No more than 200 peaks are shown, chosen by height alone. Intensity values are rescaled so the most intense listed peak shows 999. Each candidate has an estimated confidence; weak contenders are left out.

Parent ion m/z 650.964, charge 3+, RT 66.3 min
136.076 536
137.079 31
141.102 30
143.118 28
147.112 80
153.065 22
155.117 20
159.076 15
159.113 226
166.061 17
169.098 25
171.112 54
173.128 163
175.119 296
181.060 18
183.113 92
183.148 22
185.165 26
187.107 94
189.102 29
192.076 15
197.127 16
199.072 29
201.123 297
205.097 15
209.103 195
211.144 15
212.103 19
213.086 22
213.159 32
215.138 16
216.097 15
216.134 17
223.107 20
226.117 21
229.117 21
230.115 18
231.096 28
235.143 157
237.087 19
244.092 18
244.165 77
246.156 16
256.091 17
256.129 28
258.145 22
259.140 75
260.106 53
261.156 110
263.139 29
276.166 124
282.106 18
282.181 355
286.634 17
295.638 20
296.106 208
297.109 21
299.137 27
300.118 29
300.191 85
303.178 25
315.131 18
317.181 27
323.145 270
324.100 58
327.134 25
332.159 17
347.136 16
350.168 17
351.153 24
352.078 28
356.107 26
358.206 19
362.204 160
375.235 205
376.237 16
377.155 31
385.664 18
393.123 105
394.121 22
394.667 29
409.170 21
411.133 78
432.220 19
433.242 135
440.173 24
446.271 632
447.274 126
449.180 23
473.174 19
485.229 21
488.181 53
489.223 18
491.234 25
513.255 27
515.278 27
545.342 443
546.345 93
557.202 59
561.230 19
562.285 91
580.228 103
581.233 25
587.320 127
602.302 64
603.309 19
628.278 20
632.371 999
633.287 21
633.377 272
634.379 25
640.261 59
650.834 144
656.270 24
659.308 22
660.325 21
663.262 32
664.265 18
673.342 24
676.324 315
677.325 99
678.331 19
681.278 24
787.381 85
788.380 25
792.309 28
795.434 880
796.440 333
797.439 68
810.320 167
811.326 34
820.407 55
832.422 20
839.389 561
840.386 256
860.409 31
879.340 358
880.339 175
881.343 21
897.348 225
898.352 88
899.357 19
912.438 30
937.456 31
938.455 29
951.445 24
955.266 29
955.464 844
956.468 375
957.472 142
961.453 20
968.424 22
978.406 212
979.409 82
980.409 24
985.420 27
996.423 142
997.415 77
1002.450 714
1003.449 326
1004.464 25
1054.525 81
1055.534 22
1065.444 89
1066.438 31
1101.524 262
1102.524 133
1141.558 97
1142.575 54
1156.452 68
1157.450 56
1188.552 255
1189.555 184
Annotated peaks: y1+ +R 175.119 | y2+ +T 276.166 | y3+ +V 375.235 | y4+ +A 446.271 | y5+ +V 545.342 | y6+ +S 632.371 | y7+ +Y 795.434 | y8+ +C(+57.02) 955.464 | y9+ +V 1054.525 | y10+ +S 1141.558 | b2+ +AH 209.103 | b3+ +N 323.145 | b5+ +PC(+57.02) 580.228 | b6+ +T 681.278 | b7+ +E 810.320 | b8+ +S 897.348 | b8++ 449.180 | b9+ +V 996.423 | b10+ +C(+57.02) 1156.452 | y2-NH3+ 259.140 | y3-NH3+ 358.206 | y8-H2O+ 937.456 | y10-H2O++ 562.285 | b5-NH3++ 282.106 | b6-H2O+ 663.262 | b7-H2O+ 792.309 | b8-H2O+ 879.340 | b8-H2O++ 440.173 | b9-H2O+ 978.406 | a9+ 968.424 | VA-CO internal 143.118 | SV-CO internal 159.113 | SV-H2O internal 169.098 | VA internal 171.112 | VT-CO internal 173.128 | VT-H2O internal 183.113 | SV internal 187.107 | VT internal 201.123 | NP internal 212.103 | TE-H2O internal 213.086 | TE internal 231.096 | SVA internal 258.145 | VC(+57.02) internal 260.106 | C(+57.02)Y-CO internal 296.106 | C(+57.02)Y internal 324.100 | YSV-H2O internal 332.159 | SVC(+57.02) internal 347.136 | YSV internal 350.168 | C(+57.02)YS-H2O internal 393.123 | C(+57.02)YS internal 411.133 | PC(+57.02)TE internal 488.181 | immonium Y 136.076 | immonium Y M+1 137.079 | C(+57.02)Y-CO internal M+1 297.109 | y3+ M+1 376.237 | y4+ M+1 447.274 | y5+ M+1 546.345 | b5+ M+1 581.233 | y6+ M+1 633.377 | y6+ M+2 634.379 | b6-H2O+ M+1 664.265 | y7+ M+1 796.440 | y7+ M+2 797.439 | b7+ M+1 811.326 | b8-H2O+ M+1 880.339 | b8-H2O+ M+2 881.343 | b8+ M+1 898.352 | b8+ M+2 899.357 | y8-H2O+ M+1 938.455 | y8+ M+1 956.468 | y8+ M+2 957.472 | b9-H2O+ M+1 979.409 | b9-H2O+ M+2 980.409 | y9+ M+1 1055.534 | b10+ M+1 1157.450
Peptide call: AHNPC(+57.02)TESVC(+57.02)YSVAVTR (near certain, 99%)
Modified residues: carbamidomethylation on C5 and carbamidomethylation on C10
Elemental formula: C80H127N25O28S2
Calculated monoisotopic mass: 1949.8724 Da
Cleavages seen: 14 of 16
Neutral mass: 1949.870 Da
Order not fixed by the main ion series: A1-H2, P4-C5

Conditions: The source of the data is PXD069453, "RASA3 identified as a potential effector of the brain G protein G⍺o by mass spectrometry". The specimen is from Mus musculus. The sample: material: whole brain lysate immunoprecipitate; treatment: anti-Gαo IP, GDP; dose: 100 µM nucleotide; extract: gel plug in-gel tryptic digest. Enzyme used for proteolysis: trypsin. Run on Q Exactive Plus.